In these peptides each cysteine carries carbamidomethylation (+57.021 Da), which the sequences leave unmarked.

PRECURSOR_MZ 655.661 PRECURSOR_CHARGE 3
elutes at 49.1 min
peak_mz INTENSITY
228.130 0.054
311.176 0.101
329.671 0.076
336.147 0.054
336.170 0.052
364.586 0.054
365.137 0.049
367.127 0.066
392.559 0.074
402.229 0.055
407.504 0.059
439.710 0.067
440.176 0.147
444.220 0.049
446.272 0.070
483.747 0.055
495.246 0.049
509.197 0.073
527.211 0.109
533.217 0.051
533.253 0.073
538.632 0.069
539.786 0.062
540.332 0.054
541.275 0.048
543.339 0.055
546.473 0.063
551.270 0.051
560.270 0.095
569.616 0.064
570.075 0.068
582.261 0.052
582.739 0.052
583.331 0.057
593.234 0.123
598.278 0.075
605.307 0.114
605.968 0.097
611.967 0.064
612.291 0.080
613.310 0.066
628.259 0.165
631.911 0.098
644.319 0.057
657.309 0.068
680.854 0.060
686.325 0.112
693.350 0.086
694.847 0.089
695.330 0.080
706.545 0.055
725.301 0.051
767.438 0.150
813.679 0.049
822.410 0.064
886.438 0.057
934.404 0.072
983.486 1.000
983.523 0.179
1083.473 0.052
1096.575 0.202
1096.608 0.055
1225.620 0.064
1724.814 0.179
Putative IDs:
#1 IQTSFYELPTDSHASLR | 0.90
Mods: none; Elemental formula: C87H133N23O29; Monoisotopic mass: 1963.9640 Da; Intensity explained: 34%
Peak annotations: 983.49: y9, 1096.58: y10, 686.33: y12-17(2+), 527.21: int SFYE, 560.27: b5-17, 694.85: y12(2+), 446.27: y4, 613.31: y11(2+), 1225.62: y11, 539.79: y10-18(2+), 886.44: y8, 583.33: y5

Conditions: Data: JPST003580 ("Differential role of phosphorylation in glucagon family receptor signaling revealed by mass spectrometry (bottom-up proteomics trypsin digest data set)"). Sample from Homo sapiens. Sample details: strain: FreeStyle 293-F; material: cells; treatment: biotinylated GCGR agonist; dose: 1 µM; time: 10 min. Peptides were produced with trypsin as the protease.